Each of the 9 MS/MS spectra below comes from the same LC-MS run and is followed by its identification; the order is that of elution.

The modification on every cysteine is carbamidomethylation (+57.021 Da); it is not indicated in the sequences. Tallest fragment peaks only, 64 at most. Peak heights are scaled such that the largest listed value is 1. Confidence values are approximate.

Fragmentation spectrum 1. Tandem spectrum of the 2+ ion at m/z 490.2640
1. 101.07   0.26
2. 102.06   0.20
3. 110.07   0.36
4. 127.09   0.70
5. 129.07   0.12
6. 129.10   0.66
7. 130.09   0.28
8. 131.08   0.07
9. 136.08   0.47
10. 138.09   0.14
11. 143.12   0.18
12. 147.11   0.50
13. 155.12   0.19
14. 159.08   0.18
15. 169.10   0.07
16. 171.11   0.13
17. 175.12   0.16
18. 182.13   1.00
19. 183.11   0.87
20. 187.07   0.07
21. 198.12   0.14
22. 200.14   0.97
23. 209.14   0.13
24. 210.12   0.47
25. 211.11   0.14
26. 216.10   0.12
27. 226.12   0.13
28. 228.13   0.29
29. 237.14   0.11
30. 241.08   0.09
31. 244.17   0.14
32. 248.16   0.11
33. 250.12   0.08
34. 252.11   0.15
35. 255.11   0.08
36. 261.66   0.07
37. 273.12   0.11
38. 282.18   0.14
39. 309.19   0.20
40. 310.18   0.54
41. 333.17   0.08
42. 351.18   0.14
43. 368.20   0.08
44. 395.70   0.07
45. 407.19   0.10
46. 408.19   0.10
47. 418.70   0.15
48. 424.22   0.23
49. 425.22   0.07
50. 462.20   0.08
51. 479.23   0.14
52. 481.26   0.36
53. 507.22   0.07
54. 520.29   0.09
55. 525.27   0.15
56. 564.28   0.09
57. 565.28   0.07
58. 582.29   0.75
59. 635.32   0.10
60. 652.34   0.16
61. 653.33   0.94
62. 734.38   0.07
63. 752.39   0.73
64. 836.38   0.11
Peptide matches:
1) QVVAGTNYK	0.99
PTMs: none
Mass error: +0.0 ppm
Bond coverage: 7 of 8
Precursor neutral mass: 978.513 Da
Explained peaks: a1 (101.07), internal-AG (129.07), y1-H2O (129.10), y1-NH3 (130.09), internal-GT-CO (131.08), imm Y (136.08), internal-VA-CO (143.12), y1 (147.11), internal-GT (159.08), internal-VA (171.11), a2 (200.14), b2-H2O (210.12), b2-NH3 (211.11), internal-TN (216.10), b2 (228.13), internal-GTN-H2O (255.11), internal-GTN (273.12), b3-H2O (309.19), y2 (310.18), y3-NH3 (407.19), y3 (424.22), parent-H2O^2 (481.26), y4 (525.27), y5-H2O (564.28), y5 (582.29), y6-H2O (635.32), b7-H2O (652.34), y6 (653.33), y7-H2O (734.38), y7 (752.39)

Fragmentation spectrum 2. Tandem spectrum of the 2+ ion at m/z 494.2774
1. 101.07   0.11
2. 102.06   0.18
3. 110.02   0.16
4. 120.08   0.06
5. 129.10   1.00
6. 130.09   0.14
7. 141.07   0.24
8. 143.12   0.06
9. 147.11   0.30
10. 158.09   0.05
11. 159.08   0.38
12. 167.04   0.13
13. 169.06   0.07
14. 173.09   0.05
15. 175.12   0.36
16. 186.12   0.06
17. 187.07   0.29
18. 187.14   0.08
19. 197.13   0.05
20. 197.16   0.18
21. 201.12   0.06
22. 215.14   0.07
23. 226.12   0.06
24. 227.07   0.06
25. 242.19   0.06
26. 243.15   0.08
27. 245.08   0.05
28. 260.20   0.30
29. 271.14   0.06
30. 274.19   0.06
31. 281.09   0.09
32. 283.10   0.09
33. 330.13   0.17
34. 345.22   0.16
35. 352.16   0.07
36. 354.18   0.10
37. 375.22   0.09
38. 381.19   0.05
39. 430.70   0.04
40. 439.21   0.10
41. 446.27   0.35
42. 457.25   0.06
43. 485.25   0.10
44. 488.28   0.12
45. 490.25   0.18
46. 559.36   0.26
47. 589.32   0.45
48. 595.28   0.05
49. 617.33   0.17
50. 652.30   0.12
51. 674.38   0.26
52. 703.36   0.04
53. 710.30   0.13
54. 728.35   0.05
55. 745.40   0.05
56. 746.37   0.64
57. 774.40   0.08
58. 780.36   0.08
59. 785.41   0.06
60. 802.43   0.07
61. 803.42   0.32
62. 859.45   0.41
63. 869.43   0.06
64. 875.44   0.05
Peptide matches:
1) KIEEALER	0.99
PTMs: none
Mass error: +0.6 ppm
Bond coverage: 5 of 7
Protein match: Ammonium transporter (NDI2, A0A7G4RNI2)
Residues: 521-528
Precursor neutral mass: 986.540 Da
Explained peaks: imm E (102.06), y1-NH3 (158.09), y1 (175.12), b2 (242.19), y4 (488.28), y5 (617.33), y6-H2O (728.35), y6 (746.37), y7 (859.45)
Looks chimeric with: QGGGVVDDIK/2 at m/z 494.26, with y1 (147.11), y2 (260.20), y3 (375.22), y4 (490.25), y5 (589.32), y8 (802.43)

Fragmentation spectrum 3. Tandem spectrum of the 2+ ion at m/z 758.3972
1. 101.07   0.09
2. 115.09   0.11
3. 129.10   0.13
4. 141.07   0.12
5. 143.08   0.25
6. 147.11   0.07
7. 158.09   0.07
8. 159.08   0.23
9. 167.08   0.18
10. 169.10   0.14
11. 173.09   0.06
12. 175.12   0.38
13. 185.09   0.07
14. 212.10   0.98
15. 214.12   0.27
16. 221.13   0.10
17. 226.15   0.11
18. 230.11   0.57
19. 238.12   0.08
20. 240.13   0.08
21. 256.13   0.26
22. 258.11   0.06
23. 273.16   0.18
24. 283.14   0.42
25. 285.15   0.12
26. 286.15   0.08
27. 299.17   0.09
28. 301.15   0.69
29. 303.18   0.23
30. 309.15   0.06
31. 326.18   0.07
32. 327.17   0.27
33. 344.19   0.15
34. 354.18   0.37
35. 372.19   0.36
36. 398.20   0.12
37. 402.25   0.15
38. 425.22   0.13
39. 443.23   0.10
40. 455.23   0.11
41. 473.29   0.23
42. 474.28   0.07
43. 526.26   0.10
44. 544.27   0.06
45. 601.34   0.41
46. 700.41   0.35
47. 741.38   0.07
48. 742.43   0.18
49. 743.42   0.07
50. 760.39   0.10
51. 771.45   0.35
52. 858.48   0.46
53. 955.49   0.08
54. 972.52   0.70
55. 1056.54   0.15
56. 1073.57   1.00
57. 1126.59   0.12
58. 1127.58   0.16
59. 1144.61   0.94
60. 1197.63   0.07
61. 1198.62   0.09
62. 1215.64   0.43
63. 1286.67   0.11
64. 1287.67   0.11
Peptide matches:
1) ASAAAATNSAVQAVQR	0.99
PTMs: none
Mass error: -0.2 ppm
Bond coverage: 14 of 15
Protein match: Uncharacterized protein (D9Q98_008985, A0A9D4TGZ0)
Residues: 512-527
Precursor neutral mass: 1514.780 Da
Explained peaks: imm Q (101.07), internal-AA-CO (115.09), b2-H2O (141.07), internal-AA (143.08), y1-NH3 (158.09), b2 (159.08), internal-AT (173.09), y1 (175.12), b3-H2O (212.10), internal-AAA (214.12), b3 (230.11), a4 (273.16), b4-H2O (283.14), internal-AAAA (285.15), y2-NH3 (286.15), internal-AVQ (299.17), b4 (301.15), y2 (303.18), a5 (344.19), b5-H2O (354.18), b5 (372.19), y3 (402.25), b6-H2O (425.22), b6 (443.23), y4 (473.29), b7-H2O (526.26), b7 (544.27), y5 (601.34), y6 (700.41), y7 (771.45), y8 (858.48), y9-NH3 (955.49), y9 (972.52), y10-NH3 (1056.54), y10 (1073.57), y11-H2O (1126.59), y11-NH3 (1127.58), y11 (1144.61), y12-H2O (1197.63), y12-NH3 (1198.62), y12 (1215.64), y13 (1286.67), y13 13C (1287.67)

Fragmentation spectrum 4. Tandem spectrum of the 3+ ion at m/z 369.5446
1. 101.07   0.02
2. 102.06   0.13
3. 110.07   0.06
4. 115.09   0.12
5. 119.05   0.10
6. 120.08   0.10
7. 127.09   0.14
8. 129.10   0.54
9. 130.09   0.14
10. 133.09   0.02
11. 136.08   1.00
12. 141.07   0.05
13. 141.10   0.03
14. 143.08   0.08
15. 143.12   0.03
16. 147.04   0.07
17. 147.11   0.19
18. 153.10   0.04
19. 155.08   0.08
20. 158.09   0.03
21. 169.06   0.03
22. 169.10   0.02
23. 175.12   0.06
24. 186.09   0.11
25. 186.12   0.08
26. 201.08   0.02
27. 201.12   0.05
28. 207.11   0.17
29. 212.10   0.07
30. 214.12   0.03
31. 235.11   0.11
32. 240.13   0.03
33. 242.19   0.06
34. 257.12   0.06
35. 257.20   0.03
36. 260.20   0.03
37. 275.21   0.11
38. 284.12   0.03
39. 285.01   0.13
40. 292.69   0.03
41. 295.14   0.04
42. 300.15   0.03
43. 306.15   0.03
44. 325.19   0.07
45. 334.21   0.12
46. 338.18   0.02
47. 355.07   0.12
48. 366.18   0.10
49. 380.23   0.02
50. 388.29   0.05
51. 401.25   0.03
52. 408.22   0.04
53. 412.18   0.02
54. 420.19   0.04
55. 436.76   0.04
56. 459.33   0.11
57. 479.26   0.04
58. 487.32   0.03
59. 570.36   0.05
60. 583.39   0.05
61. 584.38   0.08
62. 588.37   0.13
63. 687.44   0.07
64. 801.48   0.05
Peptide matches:
1) YAANVEALKK	0.99
PTMs: none
Mass error: -1.1 ppm
Bond coverage: 8 of 9
Protein match: Uncharacterized protein (D9Q98_001862, A0A9D4TV81)
Residues: 82-91
Precursor neutral mass: 1105.612 Da
Explained peaks: imm E (102.06), internal-AA-CO (115.09), y1-H2O (129.10), y1-NH3 (130.09), imm Y (136.08), internal-AA (143.08), y1 (147.11), internal-AN-CO (158.09), internal-AN (186.09), internal-NV-CO (186.12), a2 (207.11), internal-NV (214.12), b2 (235.11), internal-LK (242.19), internal-AAN (257.12), y2-H2O (257.20), y2 (275.21), internal-VEA (300.15), b3 (306.15), y3 (388.29), y7^2 (401.25), b4 (420.19), y8^2 (436.76), y4 (459.33), y5-H2O (570.36), y5 (588.37), y6 (687.44), y7 (801.48)

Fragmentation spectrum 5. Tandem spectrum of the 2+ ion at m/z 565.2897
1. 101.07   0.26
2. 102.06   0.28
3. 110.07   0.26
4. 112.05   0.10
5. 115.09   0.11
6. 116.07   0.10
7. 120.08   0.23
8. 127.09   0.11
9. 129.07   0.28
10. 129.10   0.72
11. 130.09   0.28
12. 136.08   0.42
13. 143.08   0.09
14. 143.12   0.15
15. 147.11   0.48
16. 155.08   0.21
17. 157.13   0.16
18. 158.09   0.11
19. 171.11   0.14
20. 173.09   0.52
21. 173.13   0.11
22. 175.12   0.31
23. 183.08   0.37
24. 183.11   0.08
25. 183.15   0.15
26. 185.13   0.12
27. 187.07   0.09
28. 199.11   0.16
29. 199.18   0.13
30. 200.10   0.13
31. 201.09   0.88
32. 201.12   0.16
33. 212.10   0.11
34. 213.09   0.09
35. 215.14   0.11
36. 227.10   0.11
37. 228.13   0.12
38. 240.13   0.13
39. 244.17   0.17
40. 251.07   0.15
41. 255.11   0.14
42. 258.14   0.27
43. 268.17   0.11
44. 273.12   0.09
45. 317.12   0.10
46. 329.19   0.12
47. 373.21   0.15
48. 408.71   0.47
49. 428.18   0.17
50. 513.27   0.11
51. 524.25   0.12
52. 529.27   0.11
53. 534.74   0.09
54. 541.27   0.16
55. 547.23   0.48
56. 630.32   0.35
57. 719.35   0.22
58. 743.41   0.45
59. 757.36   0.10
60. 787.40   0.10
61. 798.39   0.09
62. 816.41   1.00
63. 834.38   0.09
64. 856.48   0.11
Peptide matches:
1) EAIPTDNLEK	0.90
PTMs: none
Mass error: -1.3 ppm
Bond coverage: 4 of 9
Protein match: Uncharacterized protein (D9Q98_000331, A0A9D4TXZ2)
Residues: 613-622
Precursor neutral mass: 1128.565 Da
Explained peaks: a1 (102.06), y1-H2O (129.10), y1-NH3 (130.09), y1 (147.11), a2 (173.09), b2-H2O (183.08), b2 (201.09), y2-H2O (258.14), y7^2 (408.71), internal-PTDN (428.18), y6 (719.35), y7-H2O (798.39), y7 (816.41)

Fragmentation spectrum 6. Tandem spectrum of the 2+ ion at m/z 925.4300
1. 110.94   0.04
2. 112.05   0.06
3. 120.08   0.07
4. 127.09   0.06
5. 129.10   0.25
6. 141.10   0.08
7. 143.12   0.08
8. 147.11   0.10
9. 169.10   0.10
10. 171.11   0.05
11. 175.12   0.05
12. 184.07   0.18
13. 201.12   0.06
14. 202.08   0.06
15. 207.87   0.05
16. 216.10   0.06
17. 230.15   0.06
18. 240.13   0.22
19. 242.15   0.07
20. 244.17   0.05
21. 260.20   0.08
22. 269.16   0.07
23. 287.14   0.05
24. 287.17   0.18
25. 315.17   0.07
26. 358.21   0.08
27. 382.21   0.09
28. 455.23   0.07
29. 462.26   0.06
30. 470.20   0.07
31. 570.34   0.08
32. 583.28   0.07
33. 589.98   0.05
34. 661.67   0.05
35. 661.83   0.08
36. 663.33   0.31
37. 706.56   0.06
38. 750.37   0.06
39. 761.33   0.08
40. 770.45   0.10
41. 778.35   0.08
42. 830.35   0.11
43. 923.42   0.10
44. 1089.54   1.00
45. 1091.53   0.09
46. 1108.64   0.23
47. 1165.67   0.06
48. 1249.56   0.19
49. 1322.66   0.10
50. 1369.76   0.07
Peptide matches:
1) GSGIANTCPTLDGGSSDIK	0.99
PTMs: only the fixed ones
Mass error: -3.7 ppm
Bond coverage: 9 of 18
Protein match: 33kDa oxygen evolving protein of photosystem II (D9Q98_002581, A0A9D4TTL9)
Residues: 73-91
Precursor neutral mass: 1848.845 Da
Explained peaks: y1-H2O (129.10), internal-GI-CO (143.12), y1 (147.11), internal-GI (171.11), b3-H2O (184.07), b3 (202.08), internal-NT (216.10), internal-GIA (242.15), y2 (260.20), a4 (287.17), b4 (315.17), y4 (462.26), b7-H2O (583.28), y7 (663.33), b8 (761.33), y8 (778.35), y11 (1089.54), y12 (1249.56)

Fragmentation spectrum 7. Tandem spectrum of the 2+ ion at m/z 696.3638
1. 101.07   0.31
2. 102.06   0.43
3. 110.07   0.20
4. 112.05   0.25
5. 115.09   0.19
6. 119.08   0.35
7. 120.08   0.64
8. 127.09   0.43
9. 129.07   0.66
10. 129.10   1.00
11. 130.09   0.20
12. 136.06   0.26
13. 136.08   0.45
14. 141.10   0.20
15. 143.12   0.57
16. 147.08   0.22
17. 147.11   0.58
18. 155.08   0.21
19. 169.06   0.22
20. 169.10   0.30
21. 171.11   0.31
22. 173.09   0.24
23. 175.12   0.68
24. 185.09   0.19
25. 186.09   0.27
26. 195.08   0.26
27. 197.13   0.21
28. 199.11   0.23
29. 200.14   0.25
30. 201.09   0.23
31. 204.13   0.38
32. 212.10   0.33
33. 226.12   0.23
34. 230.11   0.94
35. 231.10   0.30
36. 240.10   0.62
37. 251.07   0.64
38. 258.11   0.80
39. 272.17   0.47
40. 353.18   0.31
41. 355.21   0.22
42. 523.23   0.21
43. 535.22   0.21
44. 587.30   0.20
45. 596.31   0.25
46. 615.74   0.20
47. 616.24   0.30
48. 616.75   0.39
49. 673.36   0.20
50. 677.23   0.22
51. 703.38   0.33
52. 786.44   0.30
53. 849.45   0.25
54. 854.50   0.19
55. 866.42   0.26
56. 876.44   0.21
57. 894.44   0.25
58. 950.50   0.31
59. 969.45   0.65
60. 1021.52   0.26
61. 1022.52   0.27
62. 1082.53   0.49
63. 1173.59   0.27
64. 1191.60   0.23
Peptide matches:
1) EQIATFQQELGK	0.99
PTMs: none
Mass error: +2.7 ppm
Bond coverage: 6 of 11
Protein match: isocitrate lyase (D9Q98_005380, A0A9D4TLZ2)
Residues: 644-655
Precursor neutral mass: 1390.713 Da
Explained peaks: imm Q (101.07), a1 (102.06), imm F (120.08), y1-H2O (129.10), y1-NH3 (130.09), y1 (147.11), y2 (204.13), a2 (230.11), b2-H2O (240.10), b2 (258.11), b3-H2O (353.18), y7 (849.45), y8 (950.50), y9 (1021.52), y9 13C (1022.52)

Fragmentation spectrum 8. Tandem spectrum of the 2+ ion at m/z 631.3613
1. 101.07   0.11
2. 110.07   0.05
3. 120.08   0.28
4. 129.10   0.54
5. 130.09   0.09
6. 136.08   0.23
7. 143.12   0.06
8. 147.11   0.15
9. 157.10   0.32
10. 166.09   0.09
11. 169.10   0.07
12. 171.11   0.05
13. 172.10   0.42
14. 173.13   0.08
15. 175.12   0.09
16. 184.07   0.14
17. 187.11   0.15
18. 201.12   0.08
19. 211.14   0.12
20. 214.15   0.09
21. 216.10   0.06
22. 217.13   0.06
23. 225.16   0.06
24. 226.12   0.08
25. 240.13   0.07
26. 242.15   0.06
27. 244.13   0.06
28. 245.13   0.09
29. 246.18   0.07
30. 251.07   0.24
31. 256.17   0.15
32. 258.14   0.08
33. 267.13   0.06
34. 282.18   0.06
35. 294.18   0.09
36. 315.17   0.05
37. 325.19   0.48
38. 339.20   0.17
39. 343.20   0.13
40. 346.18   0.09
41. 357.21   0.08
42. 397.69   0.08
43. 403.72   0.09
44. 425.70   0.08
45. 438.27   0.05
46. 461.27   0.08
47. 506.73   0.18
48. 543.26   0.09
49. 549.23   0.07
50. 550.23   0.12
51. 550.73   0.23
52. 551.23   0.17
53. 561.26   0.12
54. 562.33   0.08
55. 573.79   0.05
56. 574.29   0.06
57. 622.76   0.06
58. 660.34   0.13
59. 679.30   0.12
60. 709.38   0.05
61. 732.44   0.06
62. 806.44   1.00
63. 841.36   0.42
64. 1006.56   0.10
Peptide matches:
1) GVVSIPFTSQVK	0.99
PTMs: none
Mass error: +0.2 ppm
Bond coverage: 8 of 11
Protein match: Rhodanese domain-containing protein (D9Q98_008717, A0A9D4YU82)
Residues: 169-180
Precursor neutral mass: 1260.708 Da
Explained peaks: imm Q (101.07), imm F (120.08), a2 (129.10), y1-NH3 (130.09), y1 (147.11), b2 (157.10), internal-VS-H2O (169.10), internal-SI-CO (173.13), internal-VS (187.11), internal-SI (201.12), internal-IP (211.14), internal-SQ (216.10), internal-PF-CO (217.13), internal-PF (245.13), y2 (246.18), b3 (256.17), internal-SQV (315.17), b4-H2O (325.19), b4 (343.20), internal-PFT (346.18), y3-NH3 (357.21), y7^2 (403.72), b5-H2O (438.27), y4 (461.27), internal-PFTSQ (561.26), internal-PFTSQV (660.34), y6 (709.38), y7 (806.44), y9 (1006.56)

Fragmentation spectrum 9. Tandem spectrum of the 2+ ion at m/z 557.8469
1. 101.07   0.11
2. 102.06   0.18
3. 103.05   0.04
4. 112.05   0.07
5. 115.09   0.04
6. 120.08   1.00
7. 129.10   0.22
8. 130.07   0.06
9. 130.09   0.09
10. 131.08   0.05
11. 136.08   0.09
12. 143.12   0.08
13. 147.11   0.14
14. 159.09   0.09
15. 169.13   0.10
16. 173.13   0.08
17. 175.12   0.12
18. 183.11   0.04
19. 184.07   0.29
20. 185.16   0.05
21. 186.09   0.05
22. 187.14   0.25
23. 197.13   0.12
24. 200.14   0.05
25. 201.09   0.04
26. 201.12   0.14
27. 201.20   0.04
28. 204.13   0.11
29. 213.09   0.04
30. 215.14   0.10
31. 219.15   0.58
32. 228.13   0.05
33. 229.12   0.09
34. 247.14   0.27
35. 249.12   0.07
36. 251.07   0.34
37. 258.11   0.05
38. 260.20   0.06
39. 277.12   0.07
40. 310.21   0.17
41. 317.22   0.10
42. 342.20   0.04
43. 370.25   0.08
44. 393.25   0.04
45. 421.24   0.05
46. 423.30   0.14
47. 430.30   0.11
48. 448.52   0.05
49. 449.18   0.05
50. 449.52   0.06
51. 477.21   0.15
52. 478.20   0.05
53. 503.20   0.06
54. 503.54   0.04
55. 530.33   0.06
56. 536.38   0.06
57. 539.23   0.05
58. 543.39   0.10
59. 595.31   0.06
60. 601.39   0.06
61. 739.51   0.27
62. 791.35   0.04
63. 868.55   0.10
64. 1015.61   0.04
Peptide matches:
1) VFEPVLLLGK	0.99
PTMs: none
Mass error: -0.5 ppm
Bond coverage: 8 of 9
Protein match: Small ribosomal subunit protein uS9c (D9Q98_000741, A0A9D4Z279)
Residues: 46-55
Precursor neutral mass: 1113.679 Da
Explained peaks: imm E (102.06), imm F (120.08), y1-H2O (129.10), y1-NH3 (130.09), y1 (147.11), y2 (204.13), a2 (219.15), b2 (247.14), internal-PVL (310.21), y3 (317.22), y7^2 (370.25), internal-PVLL (423.30), y4 (430.30), internal-PVLLL (536.38), y5 (543.39), y7 (739.51), y8 (868.55), y9 (1015.61)

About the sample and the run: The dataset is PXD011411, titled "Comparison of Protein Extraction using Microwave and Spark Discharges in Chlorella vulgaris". Species: Chlorella vulgaris. Conditions of this sample: material: whole cells; treatment: spark discharge; extract: pellet; time: directly processed. The sample was digested using trypsin. MS2 spectra: HCD, acquired on Q Exactive.